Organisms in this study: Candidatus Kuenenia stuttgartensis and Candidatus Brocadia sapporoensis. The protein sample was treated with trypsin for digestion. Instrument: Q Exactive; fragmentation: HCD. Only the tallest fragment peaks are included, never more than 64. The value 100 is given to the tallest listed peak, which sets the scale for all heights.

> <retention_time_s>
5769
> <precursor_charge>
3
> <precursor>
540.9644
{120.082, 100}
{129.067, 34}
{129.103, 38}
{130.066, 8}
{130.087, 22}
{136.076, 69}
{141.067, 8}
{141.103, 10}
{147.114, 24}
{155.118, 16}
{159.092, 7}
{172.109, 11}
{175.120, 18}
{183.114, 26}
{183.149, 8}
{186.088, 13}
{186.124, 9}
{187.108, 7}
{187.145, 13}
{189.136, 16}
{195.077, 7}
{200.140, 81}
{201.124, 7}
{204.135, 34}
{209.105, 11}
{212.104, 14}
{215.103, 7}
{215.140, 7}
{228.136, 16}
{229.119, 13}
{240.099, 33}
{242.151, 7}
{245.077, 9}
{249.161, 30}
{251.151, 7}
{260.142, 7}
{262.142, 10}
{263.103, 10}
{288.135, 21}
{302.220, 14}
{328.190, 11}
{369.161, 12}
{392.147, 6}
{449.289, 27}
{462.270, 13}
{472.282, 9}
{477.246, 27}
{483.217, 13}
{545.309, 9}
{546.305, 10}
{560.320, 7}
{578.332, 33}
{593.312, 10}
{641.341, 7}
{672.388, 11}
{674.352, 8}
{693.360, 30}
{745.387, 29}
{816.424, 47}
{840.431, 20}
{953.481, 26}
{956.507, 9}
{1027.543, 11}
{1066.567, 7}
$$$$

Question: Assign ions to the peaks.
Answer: y1 = 175.120, a2 = 200.140, b2 = 228.136, internal IDV = 328.190, y8^2 = 477.246, y4 = 545.309, y5 = 674.352, y6 = 745.387, y7 = 816.424, y8 = 953.481, y9 = 1066.567

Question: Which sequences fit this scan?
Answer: NLIDVLHAAEEIQR, very strong, 99%